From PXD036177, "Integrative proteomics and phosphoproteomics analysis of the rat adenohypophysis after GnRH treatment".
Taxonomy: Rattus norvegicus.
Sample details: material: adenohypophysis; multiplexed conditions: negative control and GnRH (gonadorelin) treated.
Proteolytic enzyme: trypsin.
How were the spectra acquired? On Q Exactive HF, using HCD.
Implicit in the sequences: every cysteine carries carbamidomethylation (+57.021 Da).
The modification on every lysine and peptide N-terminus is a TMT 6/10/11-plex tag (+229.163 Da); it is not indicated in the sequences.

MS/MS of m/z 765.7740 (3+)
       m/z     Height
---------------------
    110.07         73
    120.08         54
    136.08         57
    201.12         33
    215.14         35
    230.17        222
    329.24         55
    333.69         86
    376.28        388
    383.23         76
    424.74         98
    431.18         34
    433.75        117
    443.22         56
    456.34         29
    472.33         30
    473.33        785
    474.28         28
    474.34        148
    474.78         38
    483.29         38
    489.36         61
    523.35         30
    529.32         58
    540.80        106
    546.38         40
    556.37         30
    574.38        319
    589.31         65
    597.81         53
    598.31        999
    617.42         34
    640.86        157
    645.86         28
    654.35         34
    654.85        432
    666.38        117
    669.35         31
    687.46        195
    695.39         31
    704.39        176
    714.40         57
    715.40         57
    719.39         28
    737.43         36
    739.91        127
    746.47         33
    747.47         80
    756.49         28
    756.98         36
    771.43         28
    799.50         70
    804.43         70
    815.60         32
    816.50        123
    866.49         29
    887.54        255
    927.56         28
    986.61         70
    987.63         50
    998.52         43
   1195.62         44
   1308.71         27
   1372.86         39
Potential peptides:
  GLEHVTVDDLVAEITPK at M+1	90%
Modified residues: only the fixed ones
Elemental formula: C97[13C]8H174N22[15N]2O32
Calculated monoisotopic mass: 2293.2935 Da
Precursor neutral mass: 2294.300 Da (M+1 peak)
Annotated peaks: 376.28: y1; 473.33: y2; 574.38: y3; 687.46: y4; 816.50: y5; 887.54: y6; 986.61: y7; 529.32: b3; 666.38: b4; 333.69: b4++; 383.23: b5++; 866.49: b6; 433.75: b6++; 483.29: b7++; 540.80: b8++; 1195.62: b9; 598.31: b9++; 1308.71: b10; 654.85: b10++; 704.39: b11++; 739.91: b12++; 804.43: b13++; 556.37: y3-H2O; 424.74: b6-H2O++; 474.28: b7-H2O++; 589.31: b9-H2O++; 695.39: b11-H2O++; 201.12: int. VT; 215.14: int. IT; 431.18: int. TVDD; 110.07: immonium H; 230.17: tag ion; 474.78: b7-H2O++ M+1